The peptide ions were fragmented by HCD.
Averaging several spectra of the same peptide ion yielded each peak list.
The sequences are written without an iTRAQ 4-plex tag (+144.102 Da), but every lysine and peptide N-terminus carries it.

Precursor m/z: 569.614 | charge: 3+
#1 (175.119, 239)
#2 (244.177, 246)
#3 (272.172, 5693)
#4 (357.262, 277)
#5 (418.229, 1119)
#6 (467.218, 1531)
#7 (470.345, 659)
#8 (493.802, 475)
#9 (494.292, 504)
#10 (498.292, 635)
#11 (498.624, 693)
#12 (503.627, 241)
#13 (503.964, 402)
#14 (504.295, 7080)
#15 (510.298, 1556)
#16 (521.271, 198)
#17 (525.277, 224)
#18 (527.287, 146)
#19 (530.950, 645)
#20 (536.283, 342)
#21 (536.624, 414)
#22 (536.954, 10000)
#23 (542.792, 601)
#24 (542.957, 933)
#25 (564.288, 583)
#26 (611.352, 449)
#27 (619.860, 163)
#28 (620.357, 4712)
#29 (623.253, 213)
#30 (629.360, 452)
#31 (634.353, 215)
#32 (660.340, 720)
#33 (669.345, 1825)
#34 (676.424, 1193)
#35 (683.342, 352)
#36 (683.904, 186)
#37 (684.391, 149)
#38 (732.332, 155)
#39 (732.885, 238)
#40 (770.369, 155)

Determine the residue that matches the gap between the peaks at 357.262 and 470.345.
It works out to 113.083, which fits leucine or isoleucine (L/I) (residue mass 113.084).

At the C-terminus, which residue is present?
Arginine, i.e. R.

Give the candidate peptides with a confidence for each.
VLLHS(+79.97)PGRPSS(+79.97)PR (very high, 98%)

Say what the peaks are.
y1+ 175.119; b1+ 244.177; y2+ 272.172; b2+ 357.262; y8-H3PO4++ 418.229; y8++ 467.218; b3+ 470.345; b8-H3PO4++ 493.802; y5-H3PO4+ 525.277; p-H3PO4+++ 536.954; b8++ 542.792; y5+ 623.253; b11-H3PO4++ 669.345; b5-H3PO4+ 676.424; y12-H3PO4++ 683.342; y12++ 732.332

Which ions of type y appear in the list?
y1, y2, y5, y8 and y12.